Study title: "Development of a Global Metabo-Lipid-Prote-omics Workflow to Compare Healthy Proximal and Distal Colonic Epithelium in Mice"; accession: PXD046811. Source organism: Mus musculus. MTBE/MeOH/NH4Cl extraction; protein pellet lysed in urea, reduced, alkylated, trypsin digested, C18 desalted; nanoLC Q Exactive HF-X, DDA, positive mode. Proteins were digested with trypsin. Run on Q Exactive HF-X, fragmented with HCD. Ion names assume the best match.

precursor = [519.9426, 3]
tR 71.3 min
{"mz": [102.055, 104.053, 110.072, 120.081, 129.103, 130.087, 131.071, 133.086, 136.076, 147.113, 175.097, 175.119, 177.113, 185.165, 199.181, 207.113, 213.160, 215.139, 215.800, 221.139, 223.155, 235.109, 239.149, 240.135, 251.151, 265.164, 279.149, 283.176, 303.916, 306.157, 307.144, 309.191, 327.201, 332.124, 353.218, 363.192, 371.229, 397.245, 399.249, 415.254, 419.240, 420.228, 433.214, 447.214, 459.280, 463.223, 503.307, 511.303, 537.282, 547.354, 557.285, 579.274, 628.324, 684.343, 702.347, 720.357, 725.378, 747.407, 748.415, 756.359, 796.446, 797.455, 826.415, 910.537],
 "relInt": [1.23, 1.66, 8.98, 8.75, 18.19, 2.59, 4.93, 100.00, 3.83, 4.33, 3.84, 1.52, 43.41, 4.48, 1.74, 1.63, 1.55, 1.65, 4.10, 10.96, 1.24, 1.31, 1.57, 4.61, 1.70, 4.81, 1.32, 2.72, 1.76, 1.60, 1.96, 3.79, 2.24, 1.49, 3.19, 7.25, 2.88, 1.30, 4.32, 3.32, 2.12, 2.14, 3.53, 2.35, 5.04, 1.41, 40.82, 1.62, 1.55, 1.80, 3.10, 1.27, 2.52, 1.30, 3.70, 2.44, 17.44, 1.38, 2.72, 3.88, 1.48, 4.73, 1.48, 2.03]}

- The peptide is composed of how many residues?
  A total of 13 residues.

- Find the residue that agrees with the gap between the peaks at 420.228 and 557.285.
  The match is histidine (H): gap 137.057, residue mass 137.059.

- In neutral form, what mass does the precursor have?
  The calculation (m/z − 1.00728) × 3 returns 1556.806 Da.

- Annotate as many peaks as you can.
  147.113 is y1 +K, 307.144 is y2 +C(+57.02), 420.228 is y3 +L, 557.285 is y4 +H, 279.149 is y4++, 628.324 is y5 +A, 725.378 is y6 +P, 363.192 is y6++, 371.229 is b3 +EKL, 720.357 is b6 +DSF, 129.103 is y1-H2O, 130.087 is y1-NH3, 240.135 is b2-H2O, 353.218 is b3-H2O, 177.113 is b3-H2O++, 702.347 is b6-H2O, 102.055 is a1, 306.157 is internal PAH, 419.240 is internal LPAH, 463.223 is internal LDSF, 579.274 is internal PAHLC(+57.02), 110.072 is imm H, 120.081 is imm F

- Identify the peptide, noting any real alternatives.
  EKLDSFLPAHLC(+57.02)K, 99%

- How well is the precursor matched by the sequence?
  The calculated m/z equals 519.9413; accordingly, the error equals +2.5 ppm.

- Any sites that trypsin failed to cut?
  Missed sites: 1, after K2.

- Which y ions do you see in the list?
  y1, y2, y3, y4, y5 and y6.

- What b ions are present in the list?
  b3 and b6.